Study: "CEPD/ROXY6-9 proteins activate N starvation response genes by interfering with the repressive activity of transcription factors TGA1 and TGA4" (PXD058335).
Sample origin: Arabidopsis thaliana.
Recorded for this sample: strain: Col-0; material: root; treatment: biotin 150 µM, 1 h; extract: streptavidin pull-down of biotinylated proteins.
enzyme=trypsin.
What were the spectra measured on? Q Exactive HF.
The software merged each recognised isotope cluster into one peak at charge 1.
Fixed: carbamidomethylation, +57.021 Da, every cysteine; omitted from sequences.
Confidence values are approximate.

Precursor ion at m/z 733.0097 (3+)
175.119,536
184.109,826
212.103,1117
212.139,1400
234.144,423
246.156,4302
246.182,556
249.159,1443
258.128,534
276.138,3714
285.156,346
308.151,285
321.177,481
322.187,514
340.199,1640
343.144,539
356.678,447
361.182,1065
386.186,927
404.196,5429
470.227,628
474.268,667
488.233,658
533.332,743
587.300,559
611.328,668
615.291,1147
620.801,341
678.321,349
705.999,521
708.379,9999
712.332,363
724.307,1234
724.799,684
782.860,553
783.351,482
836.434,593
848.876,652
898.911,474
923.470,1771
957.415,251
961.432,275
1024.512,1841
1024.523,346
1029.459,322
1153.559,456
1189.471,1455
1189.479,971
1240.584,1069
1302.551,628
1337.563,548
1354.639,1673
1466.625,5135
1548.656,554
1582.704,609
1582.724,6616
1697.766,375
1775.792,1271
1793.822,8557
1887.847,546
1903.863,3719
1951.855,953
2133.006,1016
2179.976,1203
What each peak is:
175.119  y1
184.109  int. PN-CO
212.103  int. PN
212.139  b2-CH4SO
246.156  y2
258.128  b2-H2O
276.138  b2
308.151  b5²⁺
340.199  b3-CH4SO
343.144  int. NPM
356.678  b6²⁺
361.182  y3
386.186  b3-H2O
404.196  b3
474.268  y4
587.300  a5
611.328  y5
615.291  b5
620.801  y11²⁺
708.379  y6
712.332  b6
782.860  y14-H2O²⁺
783.351  y14-NH3²⁺
836.434  y7
848.876  y15²⁺
923.470  y8
957.415  b8
961.432  y17²⁺
1024.512  y9
1153.559  y10
1240.584  y11
1354.639  y12
1582.724  y14
1775.792  y16-H2O
1793.822  y16
1903.863  y17-H2O
1951.855  b17
Suggested sequence: M[Oxidation]KQPNPMNSETSQPHLDAR - 0.99
Chemical formula: C89H145N29O32S2
Calculated mass: 2196.0052 Da
Explained intensity: 75%
Backbone bonds with an ion: 17 of 18
Residues whose order the peaks leave open: M1-K2